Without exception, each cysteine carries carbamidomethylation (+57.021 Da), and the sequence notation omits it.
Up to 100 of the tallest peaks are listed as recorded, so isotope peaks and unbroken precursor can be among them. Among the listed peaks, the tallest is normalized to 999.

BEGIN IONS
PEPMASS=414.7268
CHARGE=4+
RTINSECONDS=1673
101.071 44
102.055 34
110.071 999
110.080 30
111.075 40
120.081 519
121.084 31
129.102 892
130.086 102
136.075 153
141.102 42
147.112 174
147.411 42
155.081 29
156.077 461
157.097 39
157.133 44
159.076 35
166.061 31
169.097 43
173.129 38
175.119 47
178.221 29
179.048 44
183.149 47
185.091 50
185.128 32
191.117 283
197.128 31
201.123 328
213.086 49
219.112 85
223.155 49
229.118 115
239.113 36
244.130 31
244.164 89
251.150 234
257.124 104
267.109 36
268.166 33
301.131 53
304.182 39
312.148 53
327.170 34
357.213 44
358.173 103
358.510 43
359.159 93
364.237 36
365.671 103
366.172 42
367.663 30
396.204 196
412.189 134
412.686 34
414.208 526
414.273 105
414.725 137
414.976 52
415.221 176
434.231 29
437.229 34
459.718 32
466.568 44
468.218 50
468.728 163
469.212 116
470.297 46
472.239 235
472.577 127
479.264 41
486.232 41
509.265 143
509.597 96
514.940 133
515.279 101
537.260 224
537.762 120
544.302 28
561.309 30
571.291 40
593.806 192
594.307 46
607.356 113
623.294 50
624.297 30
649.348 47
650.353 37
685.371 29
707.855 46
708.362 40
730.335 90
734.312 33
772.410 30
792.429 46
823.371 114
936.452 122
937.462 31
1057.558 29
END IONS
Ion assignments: y1 +H 156.077, y2 +T 257.124, y3 +T 358.173, y4 +Q 486.232, y5 +H 623.294, y5++ 312.148, y7 +AE 823.371, y7++ 412.189, y8 +L 936.452, y8++ 468.728, y9++ +H 537.260, y10++ +L 593.806, y10+++ 396.204, y12++ +DI 707.855, y12+++ 472.239, y13+++ +K 514.940, b3 +LKD 357.213, b4 +I 470.297, y2-H2O 239.113, y4-H2O 468.218, y6-H2O 734.312, y6-H2O++ 367.663, precursor++++ 414.725, internal-LA-CO 157.133, internal-LA 185.128, internal-DI-CO 201.123, internal-LH-CO 223.155, internal-DI 229.118, internal-KD 244.130, internal-LH 251.150, internal-EH 267.109, internal-ILH 364.237, internal-DILH 479.264, imm(Q) 101.071, imm(E) 102.055, imm(H) 110.071, imm(H) iso1 111.075, y7++ iso1 412.686, precursor++++ iso1 414.976, y12+++ iso1 472.577, y13+++ iso1 515.279, y9++ iso1 537.762, y10++ iso1 594.307, y5 iso1 624.297, y12++ iso1 708.362, y8 iso1 937.462
Sequence: LKDILHLAEHQTTH
Confidence: 99%
Theoretical neutral mass: 1654.8791 Da; Precursor mass error: -0.6 ppm; Explained intensity: 51%; Backbone bonds with an ion: 12 of 13; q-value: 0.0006

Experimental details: Data were collected with HCD fragmentation on Orbitrap Fusion ETD. Material: synthetic peptides.